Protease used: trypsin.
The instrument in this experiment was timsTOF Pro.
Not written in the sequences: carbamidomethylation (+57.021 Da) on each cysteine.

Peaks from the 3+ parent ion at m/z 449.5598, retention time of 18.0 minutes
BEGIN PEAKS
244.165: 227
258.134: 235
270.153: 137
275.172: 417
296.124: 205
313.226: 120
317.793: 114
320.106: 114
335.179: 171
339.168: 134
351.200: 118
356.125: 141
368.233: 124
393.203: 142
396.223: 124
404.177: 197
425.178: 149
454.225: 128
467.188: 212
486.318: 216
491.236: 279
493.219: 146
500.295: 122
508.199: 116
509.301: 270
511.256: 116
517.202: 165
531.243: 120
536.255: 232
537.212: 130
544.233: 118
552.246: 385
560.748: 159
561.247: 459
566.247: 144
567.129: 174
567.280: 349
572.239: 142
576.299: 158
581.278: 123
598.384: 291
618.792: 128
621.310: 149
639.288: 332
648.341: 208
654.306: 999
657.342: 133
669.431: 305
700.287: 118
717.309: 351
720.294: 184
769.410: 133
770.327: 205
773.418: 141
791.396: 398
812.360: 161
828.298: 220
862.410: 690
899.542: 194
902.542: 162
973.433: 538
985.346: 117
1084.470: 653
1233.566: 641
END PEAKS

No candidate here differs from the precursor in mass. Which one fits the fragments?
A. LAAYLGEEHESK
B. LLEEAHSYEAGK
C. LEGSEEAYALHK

Chosen: B (LLEEAHSYEAGK).

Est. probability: 0.95
Assignments:
m/z 275.172: y_3
m/z 425.178: internal EAHS
m/z 467.188: internal EEAH
m/z 517.202: internal HSYE
m/z 552.246: y_10-NH3^2
m/z 560.748: y_10^2
m/z 567.280: y_5
m/z 654.306: y_6
m/z 862.410: y_8
m/z 973.433: y_9-H2O
m/z 1233.566: y_11